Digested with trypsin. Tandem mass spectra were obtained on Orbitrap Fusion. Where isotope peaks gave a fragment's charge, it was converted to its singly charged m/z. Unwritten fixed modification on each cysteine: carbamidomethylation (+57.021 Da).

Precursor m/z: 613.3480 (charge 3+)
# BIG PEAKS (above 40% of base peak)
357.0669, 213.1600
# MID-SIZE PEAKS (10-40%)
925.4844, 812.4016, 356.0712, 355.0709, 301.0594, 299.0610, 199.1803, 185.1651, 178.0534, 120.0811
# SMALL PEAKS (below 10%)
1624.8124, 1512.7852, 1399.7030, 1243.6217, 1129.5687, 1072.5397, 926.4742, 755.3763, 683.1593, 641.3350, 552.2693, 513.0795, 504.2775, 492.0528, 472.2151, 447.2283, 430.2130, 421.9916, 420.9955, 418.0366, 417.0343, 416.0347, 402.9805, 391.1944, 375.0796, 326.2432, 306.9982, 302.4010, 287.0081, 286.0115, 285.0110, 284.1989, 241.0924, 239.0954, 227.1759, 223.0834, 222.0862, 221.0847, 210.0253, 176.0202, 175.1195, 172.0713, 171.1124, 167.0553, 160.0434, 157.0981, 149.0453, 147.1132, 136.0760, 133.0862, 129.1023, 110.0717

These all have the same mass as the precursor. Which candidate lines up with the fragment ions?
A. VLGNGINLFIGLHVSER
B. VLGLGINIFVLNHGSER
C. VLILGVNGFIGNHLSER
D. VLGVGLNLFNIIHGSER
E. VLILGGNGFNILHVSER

Candidate C. Matching b and y ions: 3 for A, 4 for B, 14 for C, 5 for D and 6 for E.

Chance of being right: 0.99
Peak assignments: immonium H 110.0717, immonium F 120.0811, y1 175.1195, a2 185.1651, b2 213.1600, internal ILG 284.1989, b3 326.2432, y3 391.1944, y4 504.2775, y5 641.3350, y6 755.3763, y7 812.4016, y8 925.4844, y9 1072.5397, y10 1129.5687, y11 1243.6217, y13 1399.7030, y14 1512.7852